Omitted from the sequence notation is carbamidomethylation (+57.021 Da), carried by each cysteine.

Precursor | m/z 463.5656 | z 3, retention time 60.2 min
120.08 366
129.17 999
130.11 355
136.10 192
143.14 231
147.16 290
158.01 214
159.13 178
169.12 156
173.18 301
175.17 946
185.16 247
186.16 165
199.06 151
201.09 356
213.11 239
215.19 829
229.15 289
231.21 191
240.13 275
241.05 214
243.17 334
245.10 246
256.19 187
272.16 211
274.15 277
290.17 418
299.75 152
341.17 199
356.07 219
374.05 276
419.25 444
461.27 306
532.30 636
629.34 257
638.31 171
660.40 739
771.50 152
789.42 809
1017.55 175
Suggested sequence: LEEDIEKLEDR [99%]
Monoisotopic mass: 1387.6831 Da
Matched intensity: 45%
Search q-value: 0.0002
From protein: peptidylprolyl isomerase (AB1Y20_015325, A0AB34K159)
Observed mass: 1387.675 Da
Peak assignments:
y1	175.17
y2	290.17
y3	419.25
y4	532.30
y5	660.40
y6	789.42
y8	1017.55
y10²⁺	638.31
b2	243.17
y2-H2O	272.16
y10-H2O²⁺	629.34
a2	215.19

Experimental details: The sample was prepared from Prymnesium parvum. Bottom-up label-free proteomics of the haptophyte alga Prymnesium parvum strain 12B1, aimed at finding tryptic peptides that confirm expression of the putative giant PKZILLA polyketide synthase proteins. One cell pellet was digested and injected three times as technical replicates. Conditions of this sample: strain: 12B1; material: lyophilized cell pellet; extract: tryptic peptides (urea/SDS lysate). The protease here was trypsin. Fragmentation by HCD; spectra measured on Orbitrap Fusion. Fragment tolerance: 0.5 m/z.